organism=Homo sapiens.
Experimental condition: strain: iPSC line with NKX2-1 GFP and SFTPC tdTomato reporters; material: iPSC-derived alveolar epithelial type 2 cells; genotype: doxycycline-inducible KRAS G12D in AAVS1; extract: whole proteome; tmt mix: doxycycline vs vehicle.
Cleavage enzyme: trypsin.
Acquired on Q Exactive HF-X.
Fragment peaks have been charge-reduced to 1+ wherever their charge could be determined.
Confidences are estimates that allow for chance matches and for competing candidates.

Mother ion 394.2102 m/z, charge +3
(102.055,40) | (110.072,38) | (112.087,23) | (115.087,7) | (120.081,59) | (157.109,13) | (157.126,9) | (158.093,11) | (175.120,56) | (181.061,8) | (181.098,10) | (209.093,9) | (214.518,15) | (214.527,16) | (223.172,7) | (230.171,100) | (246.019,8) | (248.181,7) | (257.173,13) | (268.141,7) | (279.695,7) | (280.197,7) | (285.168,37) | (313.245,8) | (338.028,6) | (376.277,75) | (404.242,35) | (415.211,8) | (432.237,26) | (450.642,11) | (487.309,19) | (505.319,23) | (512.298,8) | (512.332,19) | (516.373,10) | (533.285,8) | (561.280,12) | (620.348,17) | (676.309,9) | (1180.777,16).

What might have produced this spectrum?
RQFEDEK[TMT6plex]
Reliability: 0.99

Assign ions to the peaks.
230.17: whole tag
376.28: y1
120.08: Imm-F
102.06: Imm-E
285.17: b2
404.24: a3
432.24: b3
505.32: y2
112.09: Imm-R-NH3
487.31: y2-H2O
620.35: y3
257.17: a2
561.28: b4
676.31: b5
533.29: a4
415.21: b3-NH3
268.14: b2-NH3

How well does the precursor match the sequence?
The calculated value is m/z 394.2102, and the resulting error is +0.1 ppm.